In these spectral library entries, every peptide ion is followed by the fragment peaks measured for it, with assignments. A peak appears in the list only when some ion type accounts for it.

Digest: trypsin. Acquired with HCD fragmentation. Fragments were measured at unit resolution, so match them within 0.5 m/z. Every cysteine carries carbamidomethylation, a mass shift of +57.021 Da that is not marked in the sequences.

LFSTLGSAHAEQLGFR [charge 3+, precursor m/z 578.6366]
175.1, int 49 (y1)
233.1, int 89 (a2)
261.1, int 25 (b2)
322.1, int 13 (y2)
348.1, int 14 (b3)
379.1, int 13 (y3)
431.1, int 13 (b4-H2O)
479.1, int 34 (y8 2+)
492.2, int 30 (y4)
558.2, int 16 (y10 2+ or b11 2+)
586.7, int 40 (y11 2+)
643.2, int 30 (y12 2+)
737.3, int 33 (y14 2+)
749.4, int 31 (y6)
750.4, int 14 (y6 isotope)
820.4, int 100 (y7)
821.3, int 17 (y7 isotope)
957.4, int 56 (y8)
958.5, int 26 (y8 isotope)
1028.5, int 17 (y9)
1115.5, int 17 (y10)
1172.5, int 40 (y11)
1173.5, int 25 (y11 isotope)
1285.6, int 14 (y12)
Confidence in the match: near certain

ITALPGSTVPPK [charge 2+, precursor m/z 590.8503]
130.1, int 6 (y1-NH3)
146.9, int 5 (y1)
187.2, int 12 (a2)
197.1, int 42 (b2-H2O)
215.1, int 16 (b2)
226.1, int 5 (y2-H2O)
244.2, int 9 (y2)
268.1, int 54 (b3-H2O)
286.1, int 13 (b3)
323.2, int 9 (y3-H2O)
341.2, int 100 (y3)
371.2, int 3 (a4)
440.2, int 4 (y4)
685.5, int 4 (y7)
782.4, int 41 (y8)
783.3, int 10 (y8 isotope)
966.5, int 5 (y10)
1067.6, int 3 (y11)
Confidence in the match: near certain